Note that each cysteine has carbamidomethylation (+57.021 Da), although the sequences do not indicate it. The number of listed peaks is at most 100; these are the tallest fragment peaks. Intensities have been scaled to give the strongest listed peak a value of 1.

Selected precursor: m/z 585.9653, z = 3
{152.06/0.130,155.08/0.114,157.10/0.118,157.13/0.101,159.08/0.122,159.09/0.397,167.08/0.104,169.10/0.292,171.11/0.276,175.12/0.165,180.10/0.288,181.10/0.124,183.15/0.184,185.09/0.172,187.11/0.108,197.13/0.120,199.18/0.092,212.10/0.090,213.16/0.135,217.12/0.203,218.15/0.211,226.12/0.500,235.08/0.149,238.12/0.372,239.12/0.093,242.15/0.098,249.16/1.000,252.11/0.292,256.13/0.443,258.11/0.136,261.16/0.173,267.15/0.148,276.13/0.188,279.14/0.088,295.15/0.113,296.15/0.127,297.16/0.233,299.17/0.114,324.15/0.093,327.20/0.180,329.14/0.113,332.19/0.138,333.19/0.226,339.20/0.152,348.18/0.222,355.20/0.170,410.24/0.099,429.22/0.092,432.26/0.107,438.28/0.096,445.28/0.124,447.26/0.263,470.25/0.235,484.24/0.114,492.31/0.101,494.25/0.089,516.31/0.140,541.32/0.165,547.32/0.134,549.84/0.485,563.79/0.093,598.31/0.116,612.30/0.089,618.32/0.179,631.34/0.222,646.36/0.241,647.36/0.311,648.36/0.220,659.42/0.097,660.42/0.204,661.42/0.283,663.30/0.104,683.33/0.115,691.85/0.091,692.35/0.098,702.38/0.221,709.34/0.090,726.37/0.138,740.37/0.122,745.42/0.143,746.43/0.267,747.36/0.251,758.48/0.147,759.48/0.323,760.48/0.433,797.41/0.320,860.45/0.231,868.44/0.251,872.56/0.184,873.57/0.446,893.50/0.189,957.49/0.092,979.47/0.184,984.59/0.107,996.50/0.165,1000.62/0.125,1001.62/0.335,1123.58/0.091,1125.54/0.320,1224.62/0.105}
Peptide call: YLPSAVEQAAQQHWK, 0.99
Modifications: none; Molecular formula: C80H118N22O23; Monoisotopic mass: 1754.8740 Da; Precursor mass error: +0.0 ppm; Explained intensity: 29%; Source protein: Leucine--tRNA ligase (leuS, Q1LJ30); Organism: Cupriavidus metallidurans; Precursor neutral mass: 1754.874 Da
Ion assignments: imm. W 159.09 | internal PSA-H2O 238.12 | a2 249.16 | internal PSA 256.13 | internal EQA 329.14 | y2 333.19 | internal PSAV 355.20 | y3 470.25 | internal PSAVE 484.24 | y4 598.31 | internal PSAVEQ 612.30 | b6 631.34 | y12-NH3++ 683.33 | y12++ 691.85 | y12++ iso1 692.35 | y5-NH3 709.34 | y5 726.37 | y13++ 740.37 | y6 797.41 | y7 868.44 | y8-NH3 979.47 | y8 996.50 | y9 1125.54 | y10 1224.62

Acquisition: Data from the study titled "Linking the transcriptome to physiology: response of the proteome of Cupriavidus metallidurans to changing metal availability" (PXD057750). Sampled organism(s): Cupriavidus metallidurans CH34. The sample: medium: Tris-buffered mineral salt medium with sodium gluconate. Digestion protease: trypsin. Instrument and fragmentation method: Orbitrap Exploris 480, HCD.